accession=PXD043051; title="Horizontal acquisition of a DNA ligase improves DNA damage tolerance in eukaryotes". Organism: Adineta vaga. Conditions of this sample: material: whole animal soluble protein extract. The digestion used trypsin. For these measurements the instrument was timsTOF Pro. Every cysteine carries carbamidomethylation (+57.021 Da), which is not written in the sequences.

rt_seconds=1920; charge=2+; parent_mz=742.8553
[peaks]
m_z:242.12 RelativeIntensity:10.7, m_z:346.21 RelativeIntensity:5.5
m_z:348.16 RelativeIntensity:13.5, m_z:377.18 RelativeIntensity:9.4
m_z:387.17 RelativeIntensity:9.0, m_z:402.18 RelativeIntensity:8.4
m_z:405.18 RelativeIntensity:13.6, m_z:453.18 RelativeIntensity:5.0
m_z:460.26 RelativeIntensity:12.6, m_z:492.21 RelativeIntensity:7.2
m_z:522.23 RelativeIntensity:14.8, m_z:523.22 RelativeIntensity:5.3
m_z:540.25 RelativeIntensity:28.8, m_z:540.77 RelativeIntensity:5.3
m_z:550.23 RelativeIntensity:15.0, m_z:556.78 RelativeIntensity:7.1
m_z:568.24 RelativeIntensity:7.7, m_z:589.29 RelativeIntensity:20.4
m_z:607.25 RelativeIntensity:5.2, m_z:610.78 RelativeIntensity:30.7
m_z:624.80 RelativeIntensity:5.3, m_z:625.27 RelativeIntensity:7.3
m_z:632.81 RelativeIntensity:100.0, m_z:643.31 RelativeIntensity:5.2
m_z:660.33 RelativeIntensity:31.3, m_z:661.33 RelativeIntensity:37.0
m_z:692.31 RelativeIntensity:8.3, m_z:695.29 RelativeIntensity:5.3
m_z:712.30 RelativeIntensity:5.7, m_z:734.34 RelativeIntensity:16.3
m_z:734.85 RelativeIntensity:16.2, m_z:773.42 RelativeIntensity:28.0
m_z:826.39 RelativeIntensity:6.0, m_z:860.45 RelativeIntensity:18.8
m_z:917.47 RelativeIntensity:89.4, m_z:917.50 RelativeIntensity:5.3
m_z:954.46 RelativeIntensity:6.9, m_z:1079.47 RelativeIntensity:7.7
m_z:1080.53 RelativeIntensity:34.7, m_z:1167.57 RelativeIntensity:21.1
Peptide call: YGPSYGSLAENQAK 99%
Modified residues: none
Formula: C65H97N17O23
Monoisotopic mass: 1483.6943 Da
Matched intensity: 81%
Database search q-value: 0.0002
Precursor neutral mass: 1483.696 Da
Stretches of unproven order: Q12-K14
Ions assigned: 242.12 [internal GPS] | 346.21 [y_3] | 348.16 [internal PSY] | 377.18 [a_4] | 387.17 [b_4-H2O] | 405.18 [b_4] | 460.26 [y_4] | 492.21 [internal PSYGS] | 540.25 [a_5] | 540.77 [y_10²⁺] | 550.23 [b_5-H2O] | 568.24 [b_5] | 589.29 [y_5] | 607.25 [b_6-H2O] | 625.27 [b_6] | 632.81 [y_12²⁺] | 643.31 [y_6-NH3] | 660.33 [y_6] | 661.33 [y_13²⁺] | 712.30 [b_7] | 734.34 [parent-NH3²⁺] | 773.42 [y_7] | 860.45 [y_8] | 917.47 [y_9] | 1080.53 [y_10] | 1167.57 [y_11]